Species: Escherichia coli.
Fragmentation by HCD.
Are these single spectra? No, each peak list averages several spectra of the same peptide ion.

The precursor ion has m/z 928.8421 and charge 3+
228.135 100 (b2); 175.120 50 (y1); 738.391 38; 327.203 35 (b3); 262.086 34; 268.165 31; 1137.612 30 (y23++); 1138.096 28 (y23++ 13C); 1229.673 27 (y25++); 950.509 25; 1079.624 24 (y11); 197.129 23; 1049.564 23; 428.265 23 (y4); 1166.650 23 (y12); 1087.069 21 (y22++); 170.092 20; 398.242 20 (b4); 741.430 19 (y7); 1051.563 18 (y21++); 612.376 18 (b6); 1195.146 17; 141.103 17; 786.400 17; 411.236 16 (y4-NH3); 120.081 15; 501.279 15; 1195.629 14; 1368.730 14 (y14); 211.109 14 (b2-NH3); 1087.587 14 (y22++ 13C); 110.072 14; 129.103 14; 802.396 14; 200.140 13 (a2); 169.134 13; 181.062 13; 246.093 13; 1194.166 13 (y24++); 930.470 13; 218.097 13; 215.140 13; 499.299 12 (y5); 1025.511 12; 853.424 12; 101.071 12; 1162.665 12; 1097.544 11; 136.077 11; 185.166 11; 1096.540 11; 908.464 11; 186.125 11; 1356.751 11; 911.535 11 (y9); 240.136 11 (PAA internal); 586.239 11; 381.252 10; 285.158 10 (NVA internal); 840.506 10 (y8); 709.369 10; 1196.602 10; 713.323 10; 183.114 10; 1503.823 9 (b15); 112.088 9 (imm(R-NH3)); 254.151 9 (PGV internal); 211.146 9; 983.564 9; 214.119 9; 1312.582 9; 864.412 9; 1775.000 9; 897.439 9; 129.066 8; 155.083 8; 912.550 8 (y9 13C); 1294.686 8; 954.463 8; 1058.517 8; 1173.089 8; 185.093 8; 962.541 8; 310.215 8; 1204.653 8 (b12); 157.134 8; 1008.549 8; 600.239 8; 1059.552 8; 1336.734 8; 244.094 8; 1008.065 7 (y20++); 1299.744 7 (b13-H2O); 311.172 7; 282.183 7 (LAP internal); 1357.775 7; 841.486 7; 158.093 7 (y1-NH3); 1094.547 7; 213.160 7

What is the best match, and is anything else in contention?
LNVALTASGLLELVSDSPAAVELAPGVR with a sodium ion in place of a proton (+21.982 Da) (unlocalised), 0.99